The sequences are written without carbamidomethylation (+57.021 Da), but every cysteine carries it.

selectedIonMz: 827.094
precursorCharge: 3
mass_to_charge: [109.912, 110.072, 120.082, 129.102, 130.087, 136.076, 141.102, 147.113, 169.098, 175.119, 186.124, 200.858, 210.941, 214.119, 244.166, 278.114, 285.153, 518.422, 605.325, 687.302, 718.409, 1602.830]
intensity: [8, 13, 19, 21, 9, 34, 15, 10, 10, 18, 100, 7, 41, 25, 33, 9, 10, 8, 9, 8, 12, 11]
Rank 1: NVADGIAHVHASFNNTIITITDR (fairly confident, 90%)
Calculated monoisotopic mass: 2478.2615 Da
Backbone bonds with an ion: 6 of 22
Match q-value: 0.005
Taxon: Cupriavidus necator
Neutral mass: 2478.260 Da
Peaks accounted for: {"110.072": "Imm-H", "120.082": "Imm-F", "175.119": "y1", "186.124": "a2", "214.119": "b2", "285.153": "b3", "605.325": "y5", "718.409": "y6", "1602.830": "y14"}

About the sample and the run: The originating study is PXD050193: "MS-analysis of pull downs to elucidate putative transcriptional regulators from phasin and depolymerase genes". Biological source: Cupriavidus necator H16. Sample details: strain: Re2058/pCB113 (derived from H16); material: promoter pull-down eluate from crude protein extract; medium: mineral salts medium with canola oil and urea; treatment: promoter DNA pull-down. Digest: trypsin. MS/MS acquired on Q Exactive HF. Charge deconvolution was applied to those fragments whose charge was readable.